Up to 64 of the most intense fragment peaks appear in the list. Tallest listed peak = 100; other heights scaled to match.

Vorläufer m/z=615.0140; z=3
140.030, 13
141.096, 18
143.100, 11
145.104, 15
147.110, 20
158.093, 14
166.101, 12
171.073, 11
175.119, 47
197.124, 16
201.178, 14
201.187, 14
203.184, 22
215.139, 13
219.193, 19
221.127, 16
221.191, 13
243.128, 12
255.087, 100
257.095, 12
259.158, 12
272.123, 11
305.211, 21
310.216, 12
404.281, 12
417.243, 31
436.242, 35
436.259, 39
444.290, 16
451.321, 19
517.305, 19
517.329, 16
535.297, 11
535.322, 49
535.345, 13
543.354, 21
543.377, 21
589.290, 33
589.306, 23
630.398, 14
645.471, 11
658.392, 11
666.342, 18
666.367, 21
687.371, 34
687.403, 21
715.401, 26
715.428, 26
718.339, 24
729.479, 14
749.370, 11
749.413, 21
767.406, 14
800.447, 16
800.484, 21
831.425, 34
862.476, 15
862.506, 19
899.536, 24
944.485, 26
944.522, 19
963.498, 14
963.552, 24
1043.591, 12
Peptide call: (itraq8)-MVMTLTFGDVVAVR
Confidence: probable
Chemical formula: C75[13C]7H139N20[15N]O22S2
Protein match: Cytosolic fatty-acid binding proteins domain-containing protein (FABP7, A0ABI7X8L5)
Neutral mass: 1842.020 Da
Peak identities:
ion	m/z
b2	535.322
y1	175.119
b1	436.259
y7	715.401
intact tag	305.211
y5	543.354
b4-H2O	749.413
b3	666.367
b2-H2O	517.305
y4	444.290
y8	862.476
b4	767.406
y1-NH3	158.093
internal GDV	272.123
y6	658.392

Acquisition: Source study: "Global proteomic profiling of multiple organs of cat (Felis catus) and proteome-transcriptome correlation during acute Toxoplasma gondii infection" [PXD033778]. The sample was taken from Felis catus. The sample: time: 7 days post-infection. The proteins had been digested by trypsin. Acquisition was done on TripleTOF 5600.